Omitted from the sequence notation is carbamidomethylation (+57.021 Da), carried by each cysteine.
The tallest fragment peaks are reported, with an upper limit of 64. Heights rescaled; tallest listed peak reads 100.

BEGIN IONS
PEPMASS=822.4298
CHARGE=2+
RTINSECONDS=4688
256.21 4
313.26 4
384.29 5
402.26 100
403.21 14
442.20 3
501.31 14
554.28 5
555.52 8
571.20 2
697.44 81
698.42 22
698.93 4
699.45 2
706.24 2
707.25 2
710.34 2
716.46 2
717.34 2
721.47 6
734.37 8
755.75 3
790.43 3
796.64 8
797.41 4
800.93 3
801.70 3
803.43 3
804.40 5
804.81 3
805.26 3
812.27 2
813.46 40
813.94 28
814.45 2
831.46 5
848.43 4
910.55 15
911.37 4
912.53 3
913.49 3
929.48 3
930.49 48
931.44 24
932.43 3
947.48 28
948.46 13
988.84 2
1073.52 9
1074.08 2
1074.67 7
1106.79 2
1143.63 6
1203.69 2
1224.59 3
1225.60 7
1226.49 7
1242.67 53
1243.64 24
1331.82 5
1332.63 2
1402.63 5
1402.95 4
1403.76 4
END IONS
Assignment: QLAEEYNVPVVPGTK
Certainty: 0.99
Modifications: none | Formula: C74H118N18O24 | Precursor error: -7.0 ppm | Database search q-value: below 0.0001 | Source protein: Pyruvate carboxylase (AB1Y20_000691, A0AB34K658) | Protein positions: 166-180 | Measured neutral mass: 1642.845 Da
Interpreted peaks:
mz,ion
402.26,y4
501.31,y5
697.44,y7
796.64,y8
910.55,y9
1073.52,y10
1331.82,y12
313.26,b3
442.20,b4
571.20,b5
734.37,b6
848.43,b7
947.48,b8
1143.63,b10
1242.67,b11
384.29,y4-H2O
554.28,b5-NH3
717.34,b6-NH3
831.46,b7-NH3
929.48,b8-H2O
930.49,b8-NH3
1224.59,b11-H2O
1225.60,b11-NH3
813.46,p-H2O²⁺
403.21,y4 isotope
698.42,y7 isotope
911.37,y9 isotope
931.44,b8-NH3 isotope
948.46,b8 isotope
1226.49,b11-NH3 isotope
1243.64,b11 isotope
1332.63,y12 isotope

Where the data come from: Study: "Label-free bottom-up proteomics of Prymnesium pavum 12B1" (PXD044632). organism=Prymnesium parvum. Sample details: strain: 12B1; material: lyophilized cell pellet; extract: tryptic peptides (urea/SDS lysate). Digestion: trypsin. Instrument: Orbitrap Fusion; fragmentation: CID. The fragment scans are low resolution (about ±0.5 m/z).